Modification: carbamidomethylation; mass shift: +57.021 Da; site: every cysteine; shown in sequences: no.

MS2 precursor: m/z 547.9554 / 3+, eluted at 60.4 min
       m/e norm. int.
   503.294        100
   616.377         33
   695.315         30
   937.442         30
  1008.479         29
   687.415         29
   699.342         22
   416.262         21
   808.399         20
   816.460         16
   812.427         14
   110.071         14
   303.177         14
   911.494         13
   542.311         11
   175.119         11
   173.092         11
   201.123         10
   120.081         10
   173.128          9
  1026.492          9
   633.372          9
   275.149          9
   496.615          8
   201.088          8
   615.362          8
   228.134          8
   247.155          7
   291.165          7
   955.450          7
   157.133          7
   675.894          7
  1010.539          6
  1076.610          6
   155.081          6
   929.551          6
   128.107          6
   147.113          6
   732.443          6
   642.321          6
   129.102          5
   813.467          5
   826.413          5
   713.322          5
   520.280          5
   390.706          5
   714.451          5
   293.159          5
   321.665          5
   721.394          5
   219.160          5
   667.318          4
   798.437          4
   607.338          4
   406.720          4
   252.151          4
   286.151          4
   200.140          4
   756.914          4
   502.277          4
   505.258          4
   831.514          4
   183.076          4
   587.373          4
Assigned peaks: 175.119: y1 +R, 303.177: y2 +Q, 416.262: y3 +L, 503.294: y4 +S, 252.151: y4^2+, 616.377: y5 +L, 687.415: y6 +A, 816.460: y7 +E, 929.551: y8 +L, 1076.610: y9 +F, 607.338: y10^2+ +H, 721.394: y12^2+ +VE, 756.914: y13^2+ +A, 201.088: b2 +EA, 713.322: b6, 826.413: b7 +L, 955.450: b8 +E, 1026.492: b9 +A, 286.151: y2-17, 183.076: b2-18, 695.315: b6-18, 808.399: b7-18, 937.442: b8-18, 1008.479: b9-18, 173.092: a2, 173.128: internal LS-28, 201.123: internal LS, 110.071: H immonium, 120.081: F immonium
Candidate sequences:
* EAVEHFLEALSLQR: 0.90
Mods: none
Elemental formula: C73H116N20O23
Explained intensity: 66%
Measured neutral mass: 1640.844 Da
Order not shown by the fragments: V3-E4

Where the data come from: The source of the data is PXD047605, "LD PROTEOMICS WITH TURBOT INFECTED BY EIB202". The sample derives from Scophthalmus maximus. Sample details: material: liver lipid droplets; time: 48 hours post-injection; treatment: PBS injection (control). The protease here was trypsin. Note that the data were acquired on Q Exactive HF with HCD fragmentation.